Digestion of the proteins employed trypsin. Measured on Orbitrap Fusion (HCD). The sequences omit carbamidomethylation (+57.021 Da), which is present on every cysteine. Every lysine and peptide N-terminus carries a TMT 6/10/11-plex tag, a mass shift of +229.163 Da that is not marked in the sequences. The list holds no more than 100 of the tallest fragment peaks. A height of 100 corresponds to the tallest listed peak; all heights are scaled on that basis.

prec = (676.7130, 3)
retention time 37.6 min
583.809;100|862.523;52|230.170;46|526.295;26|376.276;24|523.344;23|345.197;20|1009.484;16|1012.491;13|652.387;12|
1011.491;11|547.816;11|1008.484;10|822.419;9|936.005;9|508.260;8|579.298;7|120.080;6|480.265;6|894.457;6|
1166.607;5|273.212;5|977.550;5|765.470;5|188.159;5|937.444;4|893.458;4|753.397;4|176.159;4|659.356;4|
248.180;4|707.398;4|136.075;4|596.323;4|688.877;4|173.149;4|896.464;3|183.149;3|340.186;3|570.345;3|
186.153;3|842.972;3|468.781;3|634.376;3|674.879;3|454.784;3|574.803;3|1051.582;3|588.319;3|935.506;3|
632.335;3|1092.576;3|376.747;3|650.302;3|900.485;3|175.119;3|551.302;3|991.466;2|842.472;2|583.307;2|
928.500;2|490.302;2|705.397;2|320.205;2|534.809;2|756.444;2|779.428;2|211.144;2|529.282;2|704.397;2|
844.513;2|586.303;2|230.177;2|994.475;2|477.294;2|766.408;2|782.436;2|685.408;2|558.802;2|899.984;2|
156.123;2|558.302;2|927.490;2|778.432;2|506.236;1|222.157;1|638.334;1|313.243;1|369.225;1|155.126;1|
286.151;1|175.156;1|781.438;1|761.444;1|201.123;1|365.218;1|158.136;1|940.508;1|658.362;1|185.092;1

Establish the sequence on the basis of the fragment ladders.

Precursor m/z = 676.7130, charge = 3+, neutral mass = 2027.117 Da.

y series (read from the C-terminus; start 19.018, water plus a proton):
y1 376.276: +357.258 = K(+229.16)
y2 523.344: +147.068 = F
y3 652.387: +129.043 = E
y4 765.470: +113.083 = L/I
y5 862.523: +97.053 = P
y6 977.550: +115.027 = D
y7 1092.576: +115.026 = D
Gap between the last y ion and the whole peptide (MH+): 935.55 = an open gap

Take a proton (1.007) as the start and read the b series from the N-terminus:
b1 345.197: +344.190 = D with the terminal +229.16
b2 508.260: +163.063 = Y
b3 579.298: +71.038 = A
b5 1051.582: +472.284 = a gap that may be D + K(+229.16) (this step gives no order)
b6 1166.607: +115.025 = D

Joining the ladders at b 579.298 and y 1092.576: 357.26 = K(+229.16)

Result: DYAKDDPLEFK, 2027.118 Da (calculated). The masses do not tell L from I, so that choice is not read from the ladders.

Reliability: very strong, 99%
Assignments: y1 +K = 376.276, y2 +F = 523.344, y3 +E = 652.387, y4 +L = 765.470, y5 +P = 862.523, y6 +D = 977.550, y7 +D = 1092.576, y10 2+ +YAK = 842.472, b1 +D = 345.197, b2 +Y = 508.260, b3 +A = 579.298, b4 2+ +K = 468.781, b5 +D = 1051.582, b5 2+ = 526.295, b6 +D = 1166.607, b6 2+ = 583.809, b7 2+ +P = 632.335, b8 2+ +L = 688.877, b9 2+ +E = 753.397, y3-H2O = 634.376, y5-H2O = 844.513, b6-H2O 2+ = 574.803, a2 = 480.265, a3 = 551.302, internal PL-CO = 183.149, internal PL = 211.144, internal PLE = 340.186, internal KDD = 588.319, internal AKDD = 659.356, imm(F) = 120.080, imm(Y) = 136.075, whole tag = 230.170, y10 2+ isotope = 842.972